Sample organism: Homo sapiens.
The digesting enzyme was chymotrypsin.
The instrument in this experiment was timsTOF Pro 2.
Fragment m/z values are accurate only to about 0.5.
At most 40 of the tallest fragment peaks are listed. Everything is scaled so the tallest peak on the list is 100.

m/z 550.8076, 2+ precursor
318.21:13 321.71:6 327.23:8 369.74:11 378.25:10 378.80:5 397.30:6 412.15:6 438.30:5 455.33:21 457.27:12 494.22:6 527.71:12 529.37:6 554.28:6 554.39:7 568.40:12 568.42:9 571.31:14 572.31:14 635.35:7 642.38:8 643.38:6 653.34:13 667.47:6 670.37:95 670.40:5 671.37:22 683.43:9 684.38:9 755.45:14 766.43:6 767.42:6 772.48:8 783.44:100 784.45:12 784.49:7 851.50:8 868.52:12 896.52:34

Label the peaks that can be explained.
y2 = 318.21, b4 = 457.27, b5-NH3 = 554.39, b5 = 571.31, a6 = 642.38, b6-NH3 = 653.34, b6 = 670.37, y6-NH3 or a7 = 755.45, b7-NH3 = 766.43, y6 = 772.48, b7 = 783.44, b7 iso1 = 784.45, a8 = 868.52, b8 = 896.52

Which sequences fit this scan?
NDVKNVIIW, 99%

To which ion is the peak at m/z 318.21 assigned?
m/z 318.21: y2, the last 2 residues (IW), charge 1+.

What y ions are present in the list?
y2 and y6.

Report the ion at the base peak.
The signal at m/z 783.44 is annotated b7: the first 7 residues (NDVKNVI), charge 1+.